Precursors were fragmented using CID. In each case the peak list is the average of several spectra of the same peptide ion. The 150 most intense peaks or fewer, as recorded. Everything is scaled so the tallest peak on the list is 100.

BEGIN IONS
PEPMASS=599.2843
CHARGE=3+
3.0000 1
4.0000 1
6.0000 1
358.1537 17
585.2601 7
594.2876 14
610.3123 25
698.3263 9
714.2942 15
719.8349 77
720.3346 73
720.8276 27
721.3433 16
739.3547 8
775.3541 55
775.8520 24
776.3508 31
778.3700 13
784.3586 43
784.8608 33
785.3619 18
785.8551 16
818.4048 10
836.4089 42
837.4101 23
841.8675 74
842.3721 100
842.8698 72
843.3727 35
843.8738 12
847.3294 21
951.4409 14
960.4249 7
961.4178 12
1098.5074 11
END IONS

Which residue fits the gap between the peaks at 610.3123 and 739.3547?
The gap amounts to 129.0424; the matching residue is glutamate (E) at residue mass 129.0426.

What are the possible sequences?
{"IDEPDKFDPENVSYK": "confident"}

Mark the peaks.
ion	m/z
y14²⁺ iso1	842.3721
y12²⁺	719.8349
y14²⁺	841.8675
y12²⁺ iso1	720.3346
y14²⁺ iso2	842.8698
y13-H2O²⁺	775.3541
y13²⁺	784.3586
y7	836.4089
y14²⁺ iso3	843.3727
y13²⁺ iso1	784.8608
y13-H2O²⁺ iso2	776.3508
y12²⁺ iso2	720.8276
y5	610.3123
y13-H2O²⁺ iso1	775.8520
y7 iso1	837.4101
y13²⁺ iso2	785.3619
b3	358.1537
y13²⁺ iso3	785.8551
y8	951.4409
y9	1098.5074
y7-H2O	818.4048
b6	698.3263
y6	739.3547
b8	960.4249
b10-NH3²⁺	585.2601

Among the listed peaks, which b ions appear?
b3, b6 and b8.

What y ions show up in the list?
y5, y6, y7, y8, y9, y12, y13 and y14.

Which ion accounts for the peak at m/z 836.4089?
It is y7 at m/z 836.4089: the last 7 residues (PENVSYK), charge 1+.